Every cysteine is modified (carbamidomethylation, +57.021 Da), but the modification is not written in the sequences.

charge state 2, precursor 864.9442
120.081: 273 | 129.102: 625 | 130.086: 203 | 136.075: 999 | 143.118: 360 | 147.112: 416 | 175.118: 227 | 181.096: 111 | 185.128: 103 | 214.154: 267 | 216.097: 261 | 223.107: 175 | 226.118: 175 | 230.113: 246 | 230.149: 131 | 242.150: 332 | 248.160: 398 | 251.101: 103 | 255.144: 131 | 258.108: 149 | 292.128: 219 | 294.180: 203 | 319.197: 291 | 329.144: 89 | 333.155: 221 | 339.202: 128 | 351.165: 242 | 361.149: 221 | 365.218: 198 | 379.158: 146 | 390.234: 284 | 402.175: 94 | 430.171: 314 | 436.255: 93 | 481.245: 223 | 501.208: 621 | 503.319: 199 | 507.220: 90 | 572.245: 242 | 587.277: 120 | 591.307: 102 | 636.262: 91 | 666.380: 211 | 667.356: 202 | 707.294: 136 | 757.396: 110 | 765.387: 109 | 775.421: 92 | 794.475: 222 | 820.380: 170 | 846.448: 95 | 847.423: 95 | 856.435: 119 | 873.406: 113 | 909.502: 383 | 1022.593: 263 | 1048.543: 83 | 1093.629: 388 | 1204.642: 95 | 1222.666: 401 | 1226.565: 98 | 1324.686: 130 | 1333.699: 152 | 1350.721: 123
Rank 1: AGSYQEAIDKYLAATK [0.99]
Mods: none
Chemical formula: C77H121N19O26
Calculated mass: 1727.8730 Da
Precursor mass error: +0.5 ppm
Share of listed intensity explained: 62%
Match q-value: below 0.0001
Protein match: Uncharacterized protein (PTTT1_LOCUS17549, A0A8J9X3T6)
Species: Phaeodactylum tricornutum
Order taken from the database: A1-S3
Ion assignments:
120.081: 273 ? | 129.102: 625 y1-18 | 130.086: 203 y1-17 | 136.075: 999 imm. Y | 143.118: 360 ? | 147.112: 416 y1 | 175.118: 227 ? | 181.096: 111 ? | 185.128: 103 internal AI | 214.154: 267 ? | 216.097: 261 b3 | 223.107: 175 internal SY-28 | 226.118: 175 ? | 230.113: 246 internal QE-28 | 230.149: 131 y2-18 | 242.150: 332 ? | 248.160: 398 y2 | 251.101: 103 internal SY | 255.144: 131 ? | 258.108: 149 internal QE | 292.128: 219 internal YQ | 294.180: 203 ? | 319.197: 291 y3 | 329.144: 89 internal QEA | 333.155: 221 ? | 339.202: 128 ? | 351.165: 242 a4 | 361.149: 221 b4-18 | 365.218: 198 ? | 379.158: 146 b4 | 390.234: 284 y4 | 402.175: 94 ? | 430.171: 314 ? | 436.255: 93 ? | 481.245: 223 ? | 501.208: 621 ? | 503.319: 199 y5 | 507.220: 90 b5 | 572.245: 242 ? | 587.277: 120 ? | 591.307: 102 ? | 636.262: 91 b6 | 666.380: 211 y6 | 667.356: 202 y12-17(2+) | 707.294: 136 b7 | 757.396: 110 y13(2+) | 765.387: 109 ? | 775.421: 92 ? | 794.475: 222 y7 | 820.380: 170 b8 | 846.448: 95 ? | 847.423: 95 ? | 856.435: 119 prec-17(2+) | 873.406: 113 ? | 909.502: 383 y8 | 1022.593: 263 y9 | 1048.543: 83 ? | 1093.629: 388 y10 | 1204.642: 95 ? | 1222.666: 401 y11 | 1226.565: 98 b11 | 1324.686: 130 ? | 1333.699: 152 y12-17 | 1350.721: 123 y12

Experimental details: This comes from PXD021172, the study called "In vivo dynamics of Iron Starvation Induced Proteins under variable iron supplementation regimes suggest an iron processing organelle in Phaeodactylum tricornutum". In terms of species, the sample is from Phaeodactylum tricornutum. Experimental condition: material: cells. Digestion protease: trypsin. Tandem mass spectra were obtained on Q Exactive Plus.